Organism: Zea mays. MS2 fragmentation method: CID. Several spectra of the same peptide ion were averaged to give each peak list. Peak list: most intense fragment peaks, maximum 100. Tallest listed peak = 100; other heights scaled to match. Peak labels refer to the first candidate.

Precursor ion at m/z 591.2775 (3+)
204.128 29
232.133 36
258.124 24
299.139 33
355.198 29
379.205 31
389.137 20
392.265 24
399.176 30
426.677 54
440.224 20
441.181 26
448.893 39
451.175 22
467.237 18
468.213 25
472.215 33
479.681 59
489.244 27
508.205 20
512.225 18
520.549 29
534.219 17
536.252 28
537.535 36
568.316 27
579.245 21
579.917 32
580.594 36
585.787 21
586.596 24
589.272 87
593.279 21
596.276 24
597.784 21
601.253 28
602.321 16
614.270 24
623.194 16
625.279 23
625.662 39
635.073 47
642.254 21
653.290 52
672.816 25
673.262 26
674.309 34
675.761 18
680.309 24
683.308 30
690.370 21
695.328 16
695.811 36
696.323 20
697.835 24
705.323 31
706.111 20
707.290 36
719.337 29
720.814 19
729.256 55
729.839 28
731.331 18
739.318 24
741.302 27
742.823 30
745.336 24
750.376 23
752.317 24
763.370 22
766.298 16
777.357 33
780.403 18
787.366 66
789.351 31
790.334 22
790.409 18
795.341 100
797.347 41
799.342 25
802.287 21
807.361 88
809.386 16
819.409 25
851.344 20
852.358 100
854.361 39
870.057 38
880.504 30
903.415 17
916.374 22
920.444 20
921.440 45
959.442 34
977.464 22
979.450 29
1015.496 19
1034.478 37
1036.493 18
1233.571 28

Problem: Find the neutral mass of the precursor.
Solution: Mass (neutral) 1770.811 Da, computed as (m/z − 1.00728) × 3.

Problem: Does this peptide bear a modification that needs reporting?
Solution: Yes: oxidation on M16.

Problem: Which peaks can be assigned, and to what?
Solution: 232.133: y2; 379.205: y3; 426.677: y8 2+; 440.224: a6; 451.175: b6-NH3; 468.213: b6; 579.245: b8-NH3; 596.276: b8; 672.816: y15-NH3 2+; 674.309: y6-CH4SO; 697.835: y16-CH4SO 2+; 720.814: y16-H2O 2+; 729.839: y16 2+; 731.331: y7-CH4SO; 750.376: b10; 777.357: y7-H2O; 789.351: b11-H2O; 790.334: b11-NH3; 795.341: y7; 807.361: b11; 852.358: y8; 903.415: b12-NH3; 920.444: b12; 959.442: b13-H2O; 977.464: b13; 1015.496: y11-CH4SO; 1034.478: b14; 1233.571: y13

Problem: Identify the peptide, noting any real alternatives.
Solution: AQGGPGAGPGGLGGPM[Oxidation]DFGR
Est. probability: 99%

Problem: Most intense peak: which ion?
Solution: At m/z 852.358: y8, corresponding to the last 8 residues (GGPMDFGR), charge 1+.

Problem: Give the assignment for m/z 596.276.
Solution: At m/z 596.276 the ion is b8, which denotes the first 8 residues (AQGGPGAG), charge 1+.